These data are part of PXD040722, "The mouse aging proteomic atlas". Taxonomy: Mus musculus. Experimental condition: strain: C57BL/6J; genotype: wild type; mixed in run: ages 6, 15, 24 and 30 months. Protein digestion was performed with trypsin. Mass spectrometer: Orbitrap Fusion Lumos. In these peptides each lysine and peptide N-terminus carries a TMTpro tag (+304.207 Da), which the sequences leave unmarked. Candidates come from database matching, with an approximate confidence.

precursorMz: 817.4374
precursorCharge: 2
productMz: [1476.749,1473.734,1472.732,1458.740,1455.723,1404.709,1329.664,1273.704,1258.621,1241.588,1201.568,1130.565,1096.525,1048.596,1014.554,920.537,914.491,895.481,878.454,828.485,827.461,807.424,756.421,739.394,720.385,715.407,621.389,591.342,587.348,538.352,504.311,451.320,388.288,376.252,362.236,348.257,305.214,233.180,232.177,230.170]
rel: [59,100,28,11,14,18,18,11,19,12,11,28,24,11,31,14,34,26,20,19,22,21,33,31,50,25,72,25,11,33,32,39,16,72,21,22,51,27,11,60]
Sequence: AQSESAW[Dioxidation]SK [probable, 90%]
Molecular formula: C58[13C]14H114N14[15N]4O24 | Monoisotopic mass: 1632.8604 Da | Backbone bonds with an ion: 8 of 8 | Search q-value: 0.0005
Ions assigned:
mz,ion
305.214,intact tag
348.257,a_1
376.252,b_1
451.320,y_1
504.311,b_2
538.352,y_2
591.342,b_3
720.385,b_4
739.394,y_3-NH3
756.421,y_3
807.424,b_5
827.461,y_4
878.454,b_6
914.491,y_5
1096.525,b_7
1130.565,y_7
1241.588,y_8-NH3
1258.621,y_8